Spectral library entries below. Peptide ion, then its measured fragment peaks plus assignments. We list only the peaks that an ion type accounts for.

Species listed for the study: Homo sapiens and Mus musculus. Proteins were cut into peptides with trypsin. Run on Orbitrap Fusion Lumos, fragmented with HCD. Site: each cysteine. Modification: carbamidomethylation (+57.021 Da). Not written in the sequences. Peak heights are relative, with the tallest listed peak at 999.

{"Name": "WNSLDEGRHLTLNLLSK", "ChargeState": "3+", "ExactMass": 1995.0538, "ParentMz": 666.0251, "msms": [[147.113, 153, "y1"], [159.092, 636, "W immonium"], [234.145, 269, "y2"], [284.103, 311, "b2-NH3"], [301.130, 143, "b2"], [660.350, 999, "parent-NH3^3"], [690.902, 188, "y12^2"], [748.415, 279, "y13^2"], [760.368, 142, "b13-NH3^2"], [788.487, 150, "y7"], [804.957, 270, "y14^2"], [816.911, 123, "b14-NH3^2"], [848.472, 858, "y15^2"], [896.982, 145, "y16-NH3^2"], [905.494, 553, "y16^2"]]}
Estimated confidence: high, 99%

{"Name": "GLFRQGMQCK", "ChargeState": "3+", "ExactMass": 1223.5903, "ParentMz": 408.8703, "msms": [[143.118, 901, "a2"], [147.113, 181, "y1"], [171.113, 139, "b2"], [289.133, 59, "y2-H2O"], [290.117, 37, "y2-NH3"], [304.177, 82, "internal FR"], [307.144, 248, "y2"], [417.192, 88, "y3-H2O"], [418.176, 115, "y3-NH3"], [432.236, 35, "internal FRQ"], [435.202, 44, "y3"], [445.702, 31, "y7-NH3^2"], [454.216, 129, "y7^2"], [489.258, 57, "internal FRQG"], [519.237, 193, "y8-NH3^2"], [527.750, 999, "y8^2"], [566.242, 32, "y4"], [623.264, 52, "y5"], [659.362, 39, "b6"], [734.297, 52, "y6-NH3"], [751.322, 27, "y6"]]}
Estimated confidence: high, 99%

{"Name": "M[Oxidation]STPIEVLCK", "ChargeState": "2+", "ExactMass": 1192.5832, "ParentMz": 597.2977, "msms": [[147.113, 52, "y1"], [171.076, 58, "b2-CH4SO"], [183.149, 27, "internal PI-CO"], [207.080, 70, "a2"], [211.144, 23, "internal PI"], [217.064, 120, "b2-H2O"], [235.075, 389, "b2"], [272.124, 40, "b3-CH4SO"], [307.144, 135, "y2"], [318.112, 128, "b3-H2O"], [336.123, 86, "b3"], [340.187, 49, "internal PIE"], [420.228, 120, "y3"], [429.741, 187, "y7^2"], [439.255, 74, "internal PIEV"], [471.260, 163, "y8-H2O^2"], [480.265, 42, "y8^2"], [519.296, 107, "y4"], [552.339, 56, "internal PIEVL"], [565.300, 49, "parent-CH4SO^2"], [588.294, 31, "parent-H2O^2"], [630.328, 17, "y5-H2O"], [648.339, 157, "y5"], [712.370, 30, "internal PIEVLC"], [761.422, 87, "y6"], [840.465, 17, "y7-H2O"], [858.474, 999, "y7"], [941.512, 21, "y8-H2O"], [959.522, 173, "y8"], [1046.553, 82, "y9"]]}
Estimated confidence: high, 99%